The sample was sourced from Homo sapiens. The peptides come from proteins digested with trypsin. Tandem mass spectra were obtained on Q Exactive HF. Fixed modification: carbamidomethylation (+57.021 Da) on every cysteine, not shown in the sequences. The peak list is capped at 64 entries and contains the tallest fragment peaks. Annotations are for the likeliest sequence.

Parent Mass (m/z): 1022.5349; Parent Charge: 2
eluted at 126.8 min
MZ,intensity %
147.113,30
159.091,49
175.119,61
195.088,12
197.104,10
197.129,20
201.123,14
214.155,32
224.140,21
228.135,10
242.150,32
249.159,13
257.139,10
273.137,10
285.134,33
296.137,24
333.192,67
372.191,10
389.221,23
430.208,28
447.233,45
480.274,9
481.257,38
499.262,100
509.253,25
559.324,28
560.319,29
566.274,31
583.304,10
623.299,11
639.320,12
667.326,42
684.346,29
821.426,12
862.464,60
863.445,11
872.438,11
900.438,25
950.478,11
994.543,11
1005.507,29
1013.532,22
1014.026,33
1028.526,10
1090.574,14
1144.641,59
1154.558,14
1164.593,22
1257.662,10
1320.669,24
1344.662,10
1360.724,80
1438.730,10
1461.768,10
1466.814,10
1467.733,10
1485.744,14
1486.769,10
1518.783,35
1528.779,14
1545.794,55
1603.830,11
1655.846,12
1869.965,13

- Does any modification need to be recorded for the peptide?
  No modification to report.

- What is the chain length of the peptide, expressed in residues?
  Peptide length = 17 residues.

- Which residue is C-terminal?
  Lysine, K.

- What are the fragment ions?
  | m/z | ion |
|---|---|
| 147.113 | y1 +K |
| 333.192 | y2 +W |
| 447.233 | y3 +N |
| 560.319 | y4 +L |
| 821.426 | y6 +NF |
| 950.478 | y7 +E |
| 1164.593 | y9 +TI |
| 1360.724 | y11 +PV |
| 1461.768 | y12 +T |
| 1518.783 | y13 +G |
| 1655.846 | y14 +H |
| 242.150 | b2 +QL |
| 389.221 | b3 +F |
| 583.304 | b5 +HG |
| 684.346 | b6 +T |
| 430.208 | y3-NH3 |
| 224.140 | b2-H2O |
| 372.191 | b3-NH3 |
| 509.253 | b4-NH3 |
| 566.274 | b5-NH3 |
| 667.326 | b6-NH3 |
| 862.464 | b8-H2O |
| 863.445 | b8-NH3 |
| 1320.669 | b12-NH3 |
| 1467.733 | b13-NH3 |
| 214.155 | a2 |
| 1013.532 | precursor-H2O++ |
| 1014.026 | precursor-NH3++ |
| 195.088 | internal-HG |
| 197.129 | internal-PV |
| 201.123 | internal-VT |
| 228.135 | internal-LN |
| 257.139 | internal-FH-CO |
| 285.134 | internal-FH |
| 296.137 | internal-HGT |
| 159.091 | imm(W) |

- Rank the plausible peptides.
  QLFHGTPVTIENFLNWK [firm, 99%]

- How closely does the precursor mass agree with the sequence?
  -1.2 ppm, based on a calculated m/z of 1022.5362.